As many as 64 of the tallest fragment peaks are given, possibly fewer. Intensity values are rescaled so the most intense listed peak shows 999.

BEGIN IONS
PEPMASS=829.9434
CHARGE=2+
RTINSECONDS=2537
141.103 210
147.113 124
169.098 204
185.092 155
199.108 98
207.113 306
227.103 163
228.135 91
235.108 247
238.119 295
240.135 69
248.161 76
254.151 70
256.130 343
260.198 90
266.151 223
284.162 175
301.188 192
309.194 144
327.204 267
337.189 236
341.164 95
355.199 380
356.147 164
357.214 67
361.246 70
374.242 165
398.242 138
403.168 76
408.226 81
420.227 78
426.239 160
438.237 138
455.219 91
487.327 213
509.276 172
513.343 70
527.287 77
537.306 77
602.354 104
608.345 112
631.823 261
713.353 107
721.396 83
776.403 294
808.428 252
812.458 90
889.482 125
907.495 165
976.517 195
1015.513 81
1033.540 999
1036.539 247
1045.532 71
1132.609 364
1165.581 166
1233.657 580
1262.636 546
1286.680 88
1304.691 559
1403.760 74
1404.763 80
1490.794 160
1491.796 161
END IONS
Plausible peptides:
#1 APSVATVGSIC[Propionamide]DLNLK (strong, 90%)
Modified residues: propionamide on C11; Molecular formula: C71H123N19O24S; Precursor error: +0.8 ppm; Cleavages seen: 14 of 15; Protein match: Filamin-B (FLNB, O75369); Observed mass: 1657.872 Da
Marked peaks: 147.113 = y1; 260.198 = y2; 374.242 = y3; 487.327 = y4; 602.354 = y5; 776.403 = y6; 889.482 = y7; 976.517 = y8; 1033.540 = y9; 1132.609 = y10; 1233.657 = y11; 1304.691 = y12; 1403.760 = y13; 1490.794 = y14; 169.098 = b2; 256.130 = b3; 355.199 = b4; 426.239 = b5; 527.287 = b6; 357.214 = y3-NH3; 1286.680 = y12-H2O; 238.119 = b3-H2O; 337.189 = b4-H2O; 408.226 = b5-H2O; 509.276 = b6-H2O; 608.345 = b7-H2O; 141.103 = a2; 228.135 = a3; 327.204 = a4; 398.242 = a5; 185.092 = int(PS); 266.151 = int(PSV-H2O); 284.162 = int(PSV); 403.168 = int(IC[Propionamide]D); 1404.763 = y13 isotope; 1491.796 = y14 isotope

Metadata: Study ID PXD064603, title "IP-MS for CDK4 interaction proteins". Sample: Homo sapiens. Recorded for this sample: strain: HEK-293T; material: cells; genotype: Flag-CDK4 overexpression; treatment: anti-Flag immunoprecipitation; time: 48 h after transfection; extract: Flag M2-agarose pull-down, SDS-PAGE. The digesting enzyme was trypsin. Measured on Orbitrap Fusion Lumos (HCD).